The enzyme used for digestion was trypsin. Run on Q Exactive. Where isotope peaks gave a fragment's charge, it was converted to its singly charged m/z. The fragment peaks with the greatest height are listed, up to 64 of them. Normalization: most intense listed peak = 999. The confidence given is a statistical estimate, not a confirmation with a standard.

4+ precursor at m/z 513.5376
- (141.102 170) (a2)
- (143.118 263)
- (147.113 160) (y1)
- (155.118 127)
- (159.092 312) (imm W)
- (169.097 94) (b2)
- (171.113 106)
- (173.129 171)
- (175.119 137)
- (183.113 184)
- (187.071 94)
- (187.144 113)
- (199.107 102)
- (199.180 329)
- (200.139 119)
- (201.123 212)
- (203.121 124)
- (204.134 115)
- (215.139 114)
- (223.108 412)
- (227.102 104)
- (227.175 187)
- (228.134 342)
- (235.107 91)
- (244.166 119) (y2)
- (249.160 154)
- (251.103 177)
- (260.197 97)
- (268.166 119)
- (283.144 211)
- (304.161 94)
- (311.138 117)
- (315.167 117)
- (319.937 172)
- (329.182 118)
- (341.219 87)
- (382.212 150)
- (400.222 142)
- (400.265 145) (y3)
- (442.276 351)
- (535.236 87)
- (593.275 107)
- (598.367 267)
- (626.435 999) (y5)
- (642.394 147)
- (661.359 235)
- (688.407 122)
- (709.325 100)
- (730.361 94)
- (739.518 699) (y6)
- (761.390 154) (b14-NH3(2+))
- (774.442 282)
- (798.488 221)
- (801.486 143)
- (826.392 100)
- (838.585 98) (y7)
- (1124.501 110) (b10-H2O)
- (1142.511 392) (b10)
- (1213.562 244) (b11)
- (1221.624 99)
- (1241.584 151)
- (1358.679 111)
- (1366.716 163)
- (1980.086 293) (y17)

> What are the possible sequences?
APETQKWDGEAVLLLRPK
Chance of being right: 99%

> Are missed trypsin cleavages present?
The chain stayed uncut after K6, which makes 1.

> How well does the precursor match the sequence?
Calculated m/z 513.5376 implies an error of +0.1 ppm.

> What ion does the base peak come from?
For m/z 626.435, the assignment is y5: the last 5 residues (LLRPK), charge 1+.